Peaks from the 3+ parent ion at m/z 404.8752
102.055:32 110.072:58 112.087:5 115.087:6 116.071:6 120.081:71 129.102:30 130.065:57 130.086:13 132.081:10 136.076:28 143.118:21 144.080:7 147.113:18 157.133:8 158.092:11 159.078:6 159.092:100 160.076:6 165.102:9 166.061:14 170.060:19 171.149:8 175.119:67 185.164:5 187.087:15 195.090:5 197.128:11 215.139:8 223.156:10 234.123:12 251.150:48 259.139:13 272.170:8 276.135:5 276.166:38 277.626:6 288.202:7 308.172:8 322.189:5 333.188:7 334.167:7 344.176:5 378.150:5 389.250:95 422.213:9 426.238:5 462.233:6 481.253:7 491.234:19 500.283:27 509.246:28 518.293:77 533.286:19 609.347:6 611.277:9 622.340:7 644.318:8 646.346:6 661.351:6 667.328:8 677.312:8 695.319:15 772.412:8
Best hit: LHGGGSWELTR (very strong, 99%)
Chemical formula: C53H81N17O16
Mass error: -0.8 ppm
Intensity explained: 58%
Cleavages seen: 8 of 10
Precursor neutral mass: 1211.604 Da
Explained peaks:
102.055 32 Imm-E
110.072 58 Imm-H
112.087 5 Imm-R-NH3
115.087 6 unassigned
116.071 6 unassigned
120.081 71 unassigned
129.102 30 unassigned
130.065 57 unassigned
130.086 13 unassigned
132.081 10 unassigned
136.076 28 unassigned
143.118 21 unassigned
144.080 7 unassigned
147.113 18 unassigned
157.133 8 unassigned
158.092 11 y1-NH3
159.078 6 unassigned
159.092 100 Imm-W
160.076 6 unassigned
165.102 9 unassigned
166.061 14 unassigned
170.060 19 unassigned
171.149 8 unassigned
175.119 67 y1
185.164 5 unassigned
187.087 15 unassigned
195.090 5 unassigned
197.128 11 LT-H2O internal
215.139 8 LT internal
223.156 10 a2
234.123 12 unassigned
251.150 48 b2
259.139 13 y2-NH3
272.170 8 unassigned
276.135 5 unassigned
276.166 38 y2
277.626 6 unassigned
288.202 7 unassigned
308.172 8 b3
322.189 5 unassigned
333.188 7 unassigned
334.167 7 unassigned
344.176 5 y5-NH3^2
378.150 5 unassigned
389.250 95 y3
422.213 9 b5
426.238 5 unassigned
462.233 6 unassigned
481.253 7 a6
491.234 19 b6-H2O
500.283 27 y4-H2O
509.246 28 b6
518.293 77 y4
533.286 19 unassigned
609.347 6 unassigned
611.277 9 unassigned
622.340 7 unassigned
644.318 8 unassigned
646.346 6 unassigned
661.351 6 unassigned
667.328 8 a7
677.312 8 b7-H2O
695.319 15 b7
772.412 8 unassigned

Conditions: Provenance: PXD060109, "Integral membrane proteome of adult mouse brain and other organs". The analysed material came from Mus musculus. Protease used: trypsin.